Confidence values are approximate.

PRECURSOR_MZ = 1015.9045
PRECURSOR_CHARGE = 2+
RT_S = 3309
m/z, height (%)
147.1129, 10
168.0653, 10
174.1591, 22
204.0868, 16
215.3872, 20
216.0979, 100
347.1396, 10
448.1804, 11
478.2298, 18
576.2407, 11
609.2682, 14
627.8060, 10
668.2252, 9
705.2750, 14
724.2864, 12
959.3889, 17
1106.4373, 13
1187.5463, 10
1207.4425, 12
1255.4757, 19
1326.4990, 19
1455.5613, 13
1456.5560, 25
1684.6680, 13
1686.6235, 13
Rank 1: SQMTQEASDEAEDMKEAM (confidence 99%)
Chemical formula: C78H127N21O36S3; Explained intensity: 58%; Measured neutral mass: 2029.794 Da; Specificity: one end was not made by the enzyme; Residues the ladder does not order: S1-Q2, S8-E12, K15-M18
Peak identities:
b2	216.0979
b3	347.1396
b4	448.1804
y4	478.2298
b5	576.2407
y5	609.2682
b6	705.2750
y6	724.2864
y11	1255.4757
y12	1326.4990
y13	1455.5613
y15	1684.6680

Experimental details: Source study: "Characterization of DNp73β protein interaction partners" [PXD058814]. This sample is of Homo sapiens origin. Sample conditions: strain: Saos-2; material: cells; extract: co-immunoprecipitate. The sample was digested using trypsin. Note that the data were acquired on Q Exactive HF with HCD fragmentation.